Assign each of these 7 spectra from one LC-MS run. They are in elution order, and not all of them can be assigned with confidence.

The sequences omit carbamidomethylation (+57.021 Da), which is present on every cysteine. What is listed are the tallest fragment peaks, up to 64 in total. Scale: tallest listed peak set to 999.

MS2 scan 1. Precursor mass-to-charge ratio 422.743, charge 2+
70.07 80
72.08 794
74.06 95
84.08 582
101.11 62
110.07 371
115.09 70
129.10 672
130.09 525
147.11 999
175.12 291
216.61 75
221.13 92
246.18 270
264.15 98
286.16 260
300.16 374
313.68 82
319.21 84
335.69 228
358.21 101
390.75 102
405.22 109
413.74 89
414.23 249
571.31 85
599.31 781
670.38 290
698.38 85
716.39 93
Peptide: TFRGHVK, very low, 25%
What each peak is:
70.07 80 unknown
72.08 794 imm(V)
74.06 95 a1
84.08 582 imm(K-NH3)
101.11 62 imm(K)
110.07 371 imm(H)
115.09 70 unknown
129.10 672 y1-H2O
130.09 525 y1-NH3
147.11 999 y1
175.12 291 unknown
216.61 75 unknown
221.13 92 a2
246.18 270 y2
264.15 98 unknown
286.16 260 unknown
300.16 374 b5++
313.68 82 unknown
319.21 84 unknown
335.69 228 unknown
358.21 101 unknown
390.75 102 unknown
405.22 109 b3
413.74 89 prec-H2O++
414.23 249 prec-NH3++
571.31 85 a5
599.31 781 b5
670.38 290 a6
698.38 85 b6
716.39 93 unknown

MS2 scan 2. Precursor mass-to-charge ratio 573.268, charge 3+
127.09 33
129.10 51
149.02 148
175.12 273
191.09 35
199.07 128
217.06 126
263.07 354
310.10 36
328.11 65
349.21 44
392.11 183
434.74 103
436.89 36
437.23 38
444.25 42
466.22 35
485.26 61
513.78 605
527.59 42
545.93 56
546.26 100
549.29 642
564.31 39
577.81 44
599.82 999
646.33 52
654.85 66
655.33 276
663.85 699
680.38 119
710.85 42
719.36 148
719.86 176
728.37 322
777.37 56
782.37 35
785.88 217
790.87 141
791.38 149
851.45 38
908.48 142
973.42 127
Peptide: none found

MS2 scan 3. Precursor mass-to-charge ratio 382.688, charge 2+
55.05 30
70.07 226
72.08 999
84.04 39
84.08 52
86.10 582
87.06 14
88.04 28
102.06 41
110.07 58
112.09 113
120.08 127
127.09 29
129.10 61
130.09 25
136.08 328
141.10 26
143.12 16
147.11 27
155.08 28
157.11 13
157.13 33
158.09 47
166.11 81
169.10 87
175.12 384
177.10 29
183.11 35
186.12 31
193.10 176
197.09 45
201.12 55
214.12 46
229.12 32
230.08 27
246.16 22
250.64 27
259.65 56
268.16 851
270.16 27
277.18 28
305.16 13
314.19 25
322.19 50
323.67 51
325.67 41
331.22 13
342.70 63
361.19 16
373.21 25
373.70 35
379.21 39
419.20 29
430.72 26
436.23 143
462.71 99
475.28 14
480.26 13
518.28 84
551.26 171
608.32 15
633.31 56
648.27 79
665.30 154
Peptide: none found

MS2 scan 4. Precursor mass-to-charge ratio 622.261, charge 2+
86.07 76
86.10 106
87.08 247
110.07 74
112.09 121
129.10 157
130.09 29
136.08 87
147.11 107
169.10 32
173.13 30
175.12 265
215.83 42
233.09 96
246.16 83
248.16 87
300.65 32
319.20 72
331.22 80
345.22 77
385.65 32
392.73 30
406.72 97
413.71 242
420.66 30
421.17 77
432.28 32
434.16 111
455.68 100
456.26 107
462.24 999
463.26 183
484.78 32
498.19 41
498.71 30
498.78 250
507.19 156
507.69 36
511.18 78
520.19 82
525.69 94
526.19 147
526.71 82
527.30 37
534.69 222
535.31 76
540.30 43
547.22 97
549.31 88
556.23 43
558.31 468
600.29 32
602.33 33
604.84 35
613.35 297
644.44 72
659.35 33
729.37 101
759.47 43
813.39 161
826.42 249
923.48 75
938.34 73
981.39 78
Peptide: no reliable match

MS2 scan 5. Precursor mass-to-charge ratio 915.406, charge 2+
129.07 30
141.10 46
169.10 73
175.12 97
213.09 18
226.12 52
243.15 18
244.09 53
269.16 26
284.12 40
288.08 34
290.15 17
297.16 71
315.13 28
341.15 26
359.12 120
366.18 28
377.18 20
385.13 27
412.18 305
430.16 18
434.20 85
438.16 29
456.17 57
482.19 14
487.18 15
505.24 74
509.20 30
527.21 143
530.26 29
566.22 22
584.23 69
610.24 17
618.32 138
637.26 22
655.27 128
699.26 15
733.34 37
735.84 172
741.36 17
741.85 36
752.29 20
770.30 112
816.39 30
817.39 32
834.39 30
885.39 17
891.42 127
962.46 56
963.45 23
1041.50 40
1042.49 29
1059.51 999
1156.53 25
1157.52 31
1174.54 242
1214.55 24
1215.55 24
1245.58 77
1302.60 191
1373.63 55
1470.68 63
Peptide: unassigned

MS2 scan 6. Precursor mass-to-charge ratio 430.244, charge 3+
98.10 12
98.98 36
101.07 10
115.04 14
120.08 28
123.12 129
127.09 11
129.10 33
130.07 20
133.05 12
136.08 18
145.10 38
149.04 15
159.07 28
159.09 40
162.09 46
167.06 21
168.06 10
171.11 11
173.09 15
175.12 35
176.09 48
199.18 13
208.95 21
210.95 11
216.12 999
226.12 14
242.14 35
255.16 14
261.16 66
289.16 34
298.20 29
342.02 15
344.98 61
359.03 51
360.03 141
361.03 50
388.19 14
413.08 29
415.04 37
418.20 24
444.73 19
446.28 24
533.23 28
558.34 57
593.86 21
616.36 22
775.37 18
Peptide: no peptide assigned

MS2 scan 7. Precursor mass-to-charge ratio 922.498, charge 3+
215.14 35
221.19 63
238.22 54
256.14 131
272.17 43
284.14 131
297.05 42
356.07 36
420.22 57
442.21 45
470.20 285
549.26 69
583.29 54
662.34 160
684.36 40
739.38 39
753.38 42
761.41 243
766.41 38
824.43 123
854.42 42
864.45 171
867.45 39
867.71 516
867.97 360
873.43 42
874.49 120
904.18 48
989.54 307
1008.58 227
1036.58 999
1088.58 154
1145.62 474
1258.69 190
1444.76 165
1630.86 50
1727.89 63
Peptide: unassigned
A peptide near this m/z would explain some peaks: VLAERDPAALPWGELGVDIVIESTGR/3 at m/z 921.83, with y4 420.22, y5 549.26, y6 662.34, y7 761.41, b10 1036.58, y11 1145.62, y12 1258.69, y14 1444.76, y16 1727.89

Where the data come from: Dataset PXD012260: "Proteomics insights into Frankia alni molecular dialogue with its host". The specimen is from Frankia alni ACN14a. Experimental condition: strain: ACN14a. Digestion of the proteins employed trypsin. Spectrometer: Q Exactive.